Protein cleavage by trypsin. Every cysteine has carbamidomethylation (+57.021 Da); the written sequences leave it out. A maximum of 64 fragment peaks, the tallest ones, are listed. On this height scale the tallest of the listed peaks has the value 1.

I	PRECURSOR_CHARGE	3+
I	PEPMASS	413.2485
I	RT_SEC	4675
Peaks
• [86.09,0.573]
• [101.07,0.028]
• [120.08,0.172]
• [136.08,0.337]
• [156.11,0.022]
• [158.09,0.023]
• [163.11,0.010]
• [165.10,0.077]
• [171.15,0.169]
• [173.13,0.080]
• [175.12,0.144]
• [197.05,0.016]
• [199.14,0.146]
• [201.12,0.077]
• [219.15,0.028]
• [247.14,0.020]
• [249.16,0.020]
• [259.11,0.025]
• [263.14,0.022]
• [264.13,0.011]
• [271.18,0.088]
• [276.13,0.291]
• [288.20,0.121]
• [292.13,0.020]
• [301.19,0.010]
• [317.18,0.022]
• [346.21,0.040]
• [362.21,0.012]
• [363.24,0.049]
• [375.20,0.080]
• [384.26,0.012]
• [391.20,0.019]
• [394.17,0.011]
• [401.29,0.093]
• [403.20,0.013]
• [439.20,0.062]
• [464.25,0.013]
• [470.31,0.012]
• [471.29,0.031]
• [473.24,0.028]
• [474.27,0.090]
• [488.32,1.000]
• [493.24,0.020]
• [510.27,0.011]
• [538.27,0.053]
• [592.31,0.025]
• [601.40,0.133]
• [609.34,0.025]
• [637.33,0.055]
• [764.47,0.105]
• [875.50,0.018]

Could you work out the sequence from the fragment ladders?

The neutral mass is 1236.724 Da for the 3+ precursor at m/z 413.2485.

Beginning at water plus a proton (19.018), read the y ions from the C-terminus:
y1 175.12: +156.10 = R
y2 288.20: +113.08 = L/I
y3 401.29: +113.09 = L/I
y4 488.32: +87.03 = S
y5 601.40: +113.08 = L/I
y6 764.47: +163.07 = Y
Step from the last y ion to MH+: 473.26 = a gap, left open

From the N-terminus, the b series, with one proton (1.007) as its origin:
b2 199.14: +198.13 = a mass that would fit V + V
b3 346.21: +147.07 = F
b4 474.27: +128.06 = Q
b5 637.33: +163.06 = Y

Partial sequence: [198.13]FQYLSLLR. Mass does not tell L from I, so L stands for either.

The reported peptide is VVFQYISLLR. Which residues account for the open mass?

198.13: VV, 198.137 by calculation
Whole peptide: calculated 1236.723 Da, measured 1236.724.

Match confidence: 99%
Fragment annotation: L/I immonium = 86.09; Q immonium = 101.07; F immonium = 120.08; Y immonium = 136.08; y1-NH3 = 158.09; a2 = 171.15; int(IS-CO) = 173.13; y1 = 175.12; b2 = 199.14; int(IS) = 201.12; int(VF-CO) = 219.15; int(VF) = 247.14; int(QY-CO) = 264.13; y2-NH3 = 271.18; int(FQ) = 276.13; y2 = 288.20; int(QY) = 292.13; b3 = 346.21; int(VFQ) = 375.20; y3-NH3 = 384.26; y3 = 401.29; int(FQY) = 439.20; y4-H2O = 470.31; y4-NH3 = 471.29; b4 = 474.27; y4 = 488.32; int(VFQY) = 538.27; y5 = 601.40; a5 = 609.34; b5 = 637.33; y6 = 764.47; y7-NH3 = 875.50